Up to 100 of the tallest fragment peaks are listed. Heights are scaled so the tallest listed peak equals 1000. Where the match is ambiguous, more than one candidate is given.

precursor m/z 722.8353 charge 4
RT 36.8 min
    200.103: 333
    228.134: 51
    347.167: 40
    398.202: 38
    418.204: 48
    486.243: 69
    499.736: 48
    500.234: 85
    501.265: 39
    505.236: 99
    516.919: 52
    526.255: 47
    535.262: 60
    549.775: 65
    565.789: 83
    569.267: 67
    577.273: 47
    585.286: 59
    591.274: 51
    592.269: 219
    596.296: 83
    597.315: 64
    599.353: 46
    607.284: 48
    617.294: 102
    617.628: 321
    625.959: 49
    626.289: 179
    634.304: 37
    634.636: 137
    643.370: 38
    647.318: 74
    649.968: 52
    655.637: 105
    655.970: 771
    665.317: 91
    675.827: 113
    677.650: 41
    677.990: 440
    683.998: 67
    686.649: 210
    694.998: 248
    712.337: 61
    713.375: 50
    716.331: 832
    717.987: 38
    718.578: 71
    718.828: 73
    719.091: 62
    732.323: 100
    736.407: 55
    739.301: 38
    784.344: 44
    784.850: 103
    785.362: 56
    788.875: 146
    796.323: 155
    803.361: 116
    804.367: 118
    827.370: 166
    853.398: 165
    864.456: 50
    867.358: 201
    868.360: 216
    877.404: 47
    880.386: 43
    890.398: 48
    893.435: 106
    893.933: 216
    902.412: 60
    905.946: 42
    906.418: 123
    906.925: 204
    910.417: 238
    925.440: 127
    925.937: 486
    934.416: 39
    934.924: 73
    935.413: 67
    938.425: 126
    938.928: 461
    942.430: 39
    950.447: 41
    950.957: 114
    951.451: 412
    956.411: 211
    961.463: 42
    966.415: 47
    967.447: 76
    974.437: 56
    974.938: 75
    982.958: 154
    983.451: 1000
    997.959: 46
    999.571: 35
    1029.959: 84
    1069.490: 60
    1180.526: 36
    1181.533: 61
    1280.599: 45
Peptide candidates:
* RETIVHQHEYGPEENLEDDMYRK [secure]
Mods: none
Matched intensity: 18%
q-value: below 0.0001
Organism: Homo sapiens
Peak annotations: 910.42 b15(2+); 592.27 y9(2+); 956.41 y7; 626.29 y20(4+); 827.37 y6; 853.40 b14(2+); 788.88 b13(2+); 675.83 b11(2+); 565.79 b9(2+); 647.32 b10(2+); 718.83 precursor-NH3(4+) 13C; 718.58 precursor-NH3(4+); 569.27 b14(3+); 597.32 y4; 712.34 y5; 1069.49 y8; 736.41 b6; 864.46 b7; 607.28 b15(3+); 526.26 b13(3+); 599.35 b5; 501.27 b8(2+)

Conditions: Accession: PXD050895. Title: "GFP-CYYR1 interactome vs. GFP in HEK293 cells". The specimen is from Homo sapiens. Experimental condition: strain: HEK293; material: cell lysate; extract: GFP-Trap affinity pull-down. The digest was prepared with trypsin. The fragmentation method was HCD, and the measurements were made on Q Exactive HF-X.